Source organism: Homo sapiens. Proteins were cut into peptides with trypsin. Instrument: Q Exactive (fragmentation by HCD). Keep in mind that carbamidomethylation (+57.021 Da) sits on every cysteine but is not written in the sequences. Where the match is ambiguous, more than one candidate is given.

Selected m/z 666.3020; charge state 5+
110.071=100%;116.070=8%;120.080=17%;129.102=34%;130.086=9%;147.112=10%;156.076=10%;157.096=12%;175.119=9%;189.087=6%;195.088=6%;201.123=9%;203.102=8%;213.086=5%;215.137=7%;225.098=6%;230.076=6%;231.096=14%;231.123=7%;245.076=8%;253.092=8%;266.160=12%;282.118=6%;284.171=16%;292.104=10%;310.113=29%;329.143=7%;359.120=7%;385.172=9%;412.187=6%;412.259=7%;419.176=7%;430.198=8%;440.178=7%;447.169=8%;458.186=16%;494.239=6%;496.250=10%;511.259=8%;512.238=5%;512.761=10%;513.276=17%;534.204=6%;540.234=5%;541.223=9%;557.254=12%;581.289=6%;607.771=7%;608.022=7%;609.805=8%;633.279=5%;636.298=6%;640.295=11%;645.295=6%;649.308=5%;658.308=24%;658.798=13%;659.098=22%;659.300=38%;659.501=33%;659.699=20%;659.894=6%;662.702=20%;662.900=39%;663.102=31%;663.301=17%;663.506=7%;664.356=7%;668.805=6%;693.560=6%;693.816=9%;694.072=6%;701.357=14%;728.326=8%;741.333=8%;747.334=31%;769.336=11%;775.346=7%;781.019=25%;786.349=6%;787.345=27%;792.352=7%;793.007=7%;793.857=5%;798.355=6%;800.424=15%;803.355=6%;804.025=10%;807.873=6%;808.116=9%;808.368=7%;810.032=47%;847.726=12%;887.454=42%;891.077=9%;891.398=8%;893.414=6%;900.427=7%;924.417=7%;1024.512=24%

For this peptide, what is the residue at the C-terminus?
K (lysine).

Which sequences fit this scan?
VGGN[+0.9840]EVTELSTGSSGHDSSLFEDKNDHDKHK
Confidence in the match: 95%

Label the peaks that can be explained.
110.071 imm. H, 810.032 y22^3, 662.900 precursor-17^5, 129.102 a2, 663.102 precursor-17^5 iso1, 747.334 y20^3, 310.113 GHD internal, 787.345 b8, 781.019 y21^3, 658.308 b7, 662.702 precursor-18^5, 663.301 precursor-17^5 iso2, 120.080 imm. F, 458.186 b5, 284.171 y2, 231.096 TE internal, 847.726 y23^3, 266.160 y2-18, 157.096 b2, 557.254 b6, 640.295 b7-18, 769.336 b8-18, 147.112 y1, 130.086 y1-17, 201.123 VT internal, 203.102 TE-28 internal, 728.326 y19^3, 253.092 HD internal, 511.259 y8^2, 245.076 N[+0.9840]E internal, 663.506 precursor-17^5 iso3, 359.120 GGN[+0.9840]E internal, 664.356 y5, 924.417 y25^3, 440.178 b5-18, 329.143 b4, 900.427 b9, 412.259 y3, 225.098 HD-28 internal, 230.076 ND internal, 189.087 ST internal, 282.118 SGH internal, 893.414 y7, 195.088 GH internal, 213.086 TE-18 internal, 540.234 b6-17